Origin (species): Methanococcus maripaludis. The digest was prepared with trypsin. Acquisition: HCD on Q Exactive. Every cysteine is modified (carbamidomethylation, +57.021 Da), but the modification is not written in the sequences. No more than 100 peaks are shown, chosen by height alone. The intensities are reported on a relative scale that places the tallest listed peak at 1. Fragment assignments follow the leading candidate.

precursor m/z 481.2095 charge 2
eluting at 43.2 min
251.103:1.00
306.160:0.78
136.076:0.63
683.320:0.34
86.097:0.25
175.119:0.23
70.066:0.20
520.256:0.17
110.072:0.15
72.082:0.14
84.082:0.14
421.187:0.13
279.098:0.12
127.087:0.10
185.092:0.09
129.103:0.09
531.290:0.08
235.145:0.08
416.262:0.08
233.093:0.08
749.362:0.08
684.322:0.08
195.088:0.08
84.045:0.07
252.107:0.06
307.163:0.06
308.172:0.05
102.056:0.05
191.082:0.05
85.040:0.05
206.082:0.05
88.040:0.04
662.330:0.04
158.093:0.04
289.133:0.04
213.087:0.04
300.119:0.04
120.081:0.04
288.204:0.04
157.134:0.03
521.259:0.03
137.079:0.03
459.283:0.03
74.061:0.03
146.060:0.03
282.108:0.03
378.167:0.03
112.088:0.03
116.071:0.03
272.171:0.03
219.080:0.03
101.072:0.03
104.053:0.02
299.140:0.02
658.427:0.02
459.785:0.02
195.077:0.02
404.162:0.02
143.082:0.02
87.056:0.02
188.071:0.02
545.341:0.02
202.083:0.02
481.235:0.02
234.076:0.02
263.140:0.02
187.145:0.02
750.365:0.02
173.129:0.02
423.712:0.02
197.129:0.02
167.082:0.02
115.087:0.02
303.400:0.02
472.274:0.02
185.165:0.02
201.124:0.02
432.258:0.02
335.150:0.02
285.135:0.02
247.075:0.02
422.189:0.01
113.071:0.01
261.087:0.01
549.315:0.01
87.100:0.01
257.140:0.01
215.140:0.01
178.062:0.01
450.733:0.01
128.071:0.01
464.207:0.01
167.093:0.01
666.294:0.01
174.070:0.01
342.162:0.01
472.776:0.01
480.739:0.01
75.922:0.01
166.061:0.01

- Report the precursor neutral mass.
  960.404 Da. Working: subtract the proton mass 1.00728 from the m/z, then multiply by 2.

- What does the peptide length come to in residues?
  Residue count: 7.

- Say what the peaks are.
  y1 at 175.119 | y2 at 306.160 | y3 at 421.187 | y4 at 520.256 | y5 at 683.320 | y5^2+ at 342.162 | b2 at 279.098 | y1-17 at 158.093 | y2-17 at 289.133 | y3-17 at 404.162 | y5-17 at 666.294 | b2-18 at 261.087 | a1 at 88.040 | a2 at 251.103 | internal-DM-28 at 219.080 | internal-YV-28 at 235.145 | internal-DM at 247.075 | internal-YV at 263.140 | internal-YVD at 378.167 | imm V at 72.082 | imm M at 104.053 | imm R-17 at 112.088 | imm Y at 136.076 | imm Y iso1 at 137.079 | a2 iso1 at 252.107 | y2 iso1 at 307.163 | y3 iso1 at 422.189 | y4 iso1 at 521.259 | y5 iso1 at 684.322

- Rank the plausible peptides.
  DYYVDMR (99%)

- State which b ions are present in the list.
  b2.

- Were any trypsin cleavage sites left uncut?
  It has none.